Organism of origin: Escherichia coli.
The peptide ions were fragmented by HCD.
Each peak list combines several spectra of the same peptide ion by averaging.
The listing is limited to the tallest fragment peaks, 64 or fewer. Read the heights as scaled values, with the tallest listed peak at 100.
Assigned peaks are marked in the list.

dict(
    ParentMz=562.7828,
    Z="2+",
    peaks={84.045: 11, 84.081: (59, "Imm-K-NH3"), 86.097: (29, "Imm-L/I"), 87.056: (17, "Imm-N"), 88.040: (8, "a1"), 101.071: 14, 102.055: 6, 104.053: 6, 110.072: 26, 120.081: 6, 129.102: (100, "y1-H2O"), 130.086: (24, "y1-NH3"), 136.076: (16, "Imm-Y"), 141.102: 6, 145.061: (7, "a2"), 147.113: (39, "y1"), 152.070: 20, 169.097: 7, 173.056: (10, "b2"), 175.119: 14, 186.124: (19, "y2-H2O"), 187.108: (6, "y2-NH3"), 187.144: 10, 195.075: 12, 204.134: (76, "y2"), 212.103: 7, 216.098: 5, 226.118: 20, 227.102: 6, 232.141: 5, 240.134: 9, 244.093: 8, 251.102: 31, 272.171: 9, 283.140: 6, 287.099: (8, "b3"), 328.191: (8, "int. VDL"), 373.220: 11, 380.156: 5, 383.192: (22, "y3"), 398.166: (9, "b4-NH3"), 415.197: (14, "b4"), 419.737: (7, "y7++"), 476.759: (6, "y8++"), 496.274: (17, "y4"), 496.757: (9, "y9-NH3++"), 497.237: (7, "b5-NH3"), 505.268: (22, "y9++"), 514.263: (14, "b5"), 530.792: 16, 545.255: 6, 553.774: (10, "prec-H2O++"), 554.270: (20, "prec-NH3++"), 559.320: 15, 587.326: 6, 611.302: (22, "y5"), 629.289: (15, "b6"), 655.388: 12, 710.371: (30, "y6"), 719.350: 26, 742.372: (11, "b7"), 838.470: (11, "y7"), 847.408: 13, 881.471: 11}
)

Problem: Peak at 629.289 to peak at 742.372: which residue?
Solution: A difference of 113.083 is observed; it matches leucine or isoleucine (L/I), residue mass 113.084.

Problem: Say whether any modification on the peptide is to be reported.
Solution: Yes, the peptide carries oxidation on Y8.

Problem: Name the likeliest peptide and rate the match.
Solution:
1. DGNKVDLY(ox)GK 0.99

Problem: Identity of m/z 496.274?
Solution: mz=496.274; ion=y4; description=the last 4 residues (LYGK), charge 1+

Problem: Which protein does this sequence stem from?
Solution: Outer membrane porin F (ompF, P02931), residues 29 to 38.

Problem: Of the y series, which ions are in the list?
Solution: y1, y2, y3, y4, y5, y6, y7, y8 and y9.

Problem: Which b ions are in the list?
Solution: b2, b3, b4, b5, b6 and b7.